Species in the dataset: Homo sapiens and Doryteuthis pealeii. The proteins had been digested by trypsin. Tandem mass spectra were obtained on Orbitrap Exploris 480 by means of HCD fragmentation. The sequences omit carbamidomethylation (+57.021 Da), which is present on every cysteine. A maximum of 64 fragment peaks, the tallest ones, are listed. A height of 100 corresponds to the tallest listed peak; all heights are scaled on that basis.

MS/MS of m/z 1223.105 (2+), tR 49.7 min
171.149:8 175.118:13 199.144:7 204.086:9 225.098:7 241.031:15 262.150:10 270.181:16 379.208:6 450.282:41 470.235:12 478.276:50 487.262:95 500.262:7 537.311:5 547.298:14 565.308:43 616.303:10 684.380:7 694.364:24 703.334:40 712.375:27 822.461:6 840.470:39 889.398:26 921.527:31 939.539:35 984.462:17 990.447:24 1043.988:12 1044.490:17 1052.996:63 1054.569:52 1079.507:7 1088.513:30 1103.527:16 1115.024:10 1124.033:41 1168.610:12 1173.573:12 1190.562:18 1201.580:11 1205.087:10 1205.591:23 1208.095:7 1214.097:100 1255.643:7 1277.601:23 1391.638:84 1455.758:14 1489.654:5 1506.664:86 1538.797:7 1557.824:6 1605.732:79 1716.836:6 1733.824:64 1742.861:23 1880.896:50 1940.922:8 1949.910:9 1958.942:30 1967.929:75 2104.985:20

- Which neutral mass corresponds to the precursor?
  The calculation (m/z − 1.00728) × 2 returns 2444.195 Da.

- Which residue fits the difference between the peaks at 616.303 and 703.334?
  gap=87.031; residue=serine (S); residue mass=87.032

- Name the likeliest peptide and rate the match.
  VVAAHSFKVDNSSLTGESEPQSR (prob. 0.99)

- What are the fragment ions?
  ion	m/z
y1	175.118
y2	262.150
y4	487.262
y5	616.303
y6	703.334
y8	889.398
y9	990.447
y10	1103.527
y11	1190.562
y12	1277.601
y13	1391.638
y14	1506.664
y15	1605.732
y16	1733.824
y17	1880.896
y18	1967.929
y18^2	984.462
y19	2104.985
y19^2	1052.996
y20^2	1088.513
y21^2	1124.033
y22^2	1173.573
b2	199.144
b3	270.181
b5	478.276
b6	565.308
b7	712.375
b8	840.470
b9	939.539
b10	1054.569
b11	1168.610
b12	1255.643
b14	1455.758
b17	1742.861
b19	1958.942
y4-NH3	470.235
y18-H2O	1949.910
y19-H2O^2	1043.988
y19-NH3^2	1044.490
y20-H2O^2	1079.507
y21-H2O^2	1115.024
b6-H2O	547.298
b7-H2O	694.364
b8-H2O	822.461
b9-H2O	921.527
b15-H2O	1538.797
b19-H2O	1940.922
a2	171.149
a5	450.282
a6	537.311
a7	684.380
p-H2O^2	1214.097
int(HS)	225.098
int(VAAH)	379.208
int(HSFK)	500.262

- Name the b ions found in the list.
  b2, b3, b5, b6, b7, b8, b9, b10, b11, b12, b14, b17 and b19.

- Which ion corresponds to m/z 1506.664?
  The peak at m/z 1506.664 comes from y14, that is, the last 14 residues (DNSSLTGESEPQSR), charge 1+.